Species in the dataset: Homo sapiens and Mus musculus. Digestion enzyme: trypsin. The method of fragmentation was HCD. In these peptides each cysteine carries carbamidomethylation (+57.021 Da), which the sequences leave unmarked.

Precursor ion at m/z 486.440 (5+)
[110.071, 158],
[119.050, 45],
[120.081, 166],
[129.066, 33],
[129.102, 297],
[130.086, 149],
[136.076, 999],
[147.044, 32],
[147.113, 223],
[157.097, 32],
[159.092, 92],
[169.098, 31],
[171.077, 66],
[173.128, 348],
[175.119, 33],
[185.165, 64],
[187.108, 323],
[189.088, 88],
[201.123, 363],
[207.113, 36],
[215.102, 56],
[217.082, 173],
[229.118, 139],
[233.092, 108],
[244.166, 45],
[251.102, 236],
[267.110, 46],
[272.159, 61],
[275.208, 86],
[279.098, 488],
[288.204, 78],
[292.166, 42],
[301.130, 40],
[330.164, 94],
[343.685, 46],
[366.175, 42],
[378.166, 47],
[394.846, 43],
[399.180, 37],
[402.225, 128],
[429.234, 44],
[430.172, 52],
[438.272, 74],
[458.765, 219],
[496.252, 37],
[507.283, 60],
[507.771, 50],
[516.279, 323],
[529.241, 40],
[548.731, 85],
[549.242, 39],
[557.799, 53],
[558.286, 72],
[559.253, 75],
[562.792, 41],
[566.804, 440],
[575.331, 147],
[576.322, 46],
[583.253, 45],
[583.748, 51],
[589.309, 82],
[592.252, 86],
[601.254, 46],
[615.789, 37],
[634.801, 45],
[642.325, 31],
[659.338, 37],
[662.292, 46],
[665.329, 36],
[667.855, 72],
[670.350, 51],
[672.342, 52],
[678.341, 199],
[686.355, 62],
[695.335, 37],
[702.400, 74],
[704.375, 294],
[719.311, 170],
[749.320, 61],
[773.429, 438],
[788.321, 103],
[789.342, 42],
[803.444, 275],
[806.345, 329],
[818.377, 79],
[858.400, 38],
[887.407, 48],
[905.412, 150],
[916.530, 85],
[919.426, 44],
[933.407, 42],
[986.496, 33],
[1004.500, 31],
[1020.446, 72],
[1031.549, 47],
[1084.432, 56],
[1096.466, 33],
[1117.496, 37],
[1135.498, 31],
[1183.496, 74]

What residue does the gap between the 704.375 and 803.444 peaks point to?
Here the gap is 99.069, a match for valine (V) with its residue mass of 99.068.

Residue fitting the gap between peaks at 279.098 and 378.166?
It works out to 99.068, which fits valine (V) (residue mass 99.068).

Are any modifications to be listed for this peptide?
None to report.

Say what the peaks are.
y1 +K = 147.113, y2 +K = 275.208, y3 +Y = 438.272, y4 +H = 575.331, y5 +E = 704.375, y6 +V = 803.444, y6 2+ = 402.225, y7 +L = 916.530, y7 2+ = 458.765, y8 +D = 1031.549, y8 2+ = 516.279, y9 2+ +T = 566.804, y17 3+ = 665.329, b2 +YD = 279.098, b3 +V = 378.166, b10 = 1096.466, b10 2+ = 548.731, b11 +S = 1183.496, b11 2+ = 592.252, y1-H2O = 129.102, y1-NH3 = 130.086, y5-H2O = 686.355, y5-H2O 2+ = 343.685, y8-H2O 2+ = 507.283, y8-NH3 2+ = 507.771, y9-H2O 2+ = 557.799, y9-NH3 2+ = 558.286, b11-H2O 2+ = 583.253, b11-NH3 2+ = 583.748, a2 = 251.102, int VG = 157.097, int SL-CO = 173.128, int DV-CO = 187.108, int TD-CO = 189.088, int SL = 201.123, int DV = 215.102, int TD = 217.082, int DL = 229.118, int EH = 267.110, int YK = 292.166, int HY = 301.130, int LTD = 330.164, int VEH = 366.175, int TDLV = 429.234, int EHY = 430.172, int VEHY = 529.241, imm. H = 110.071, imm. F = 120.081, imm. Y = 136.076

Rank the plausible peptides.
YDVGGGERFDSLTDLVEHYKK, probability 0.99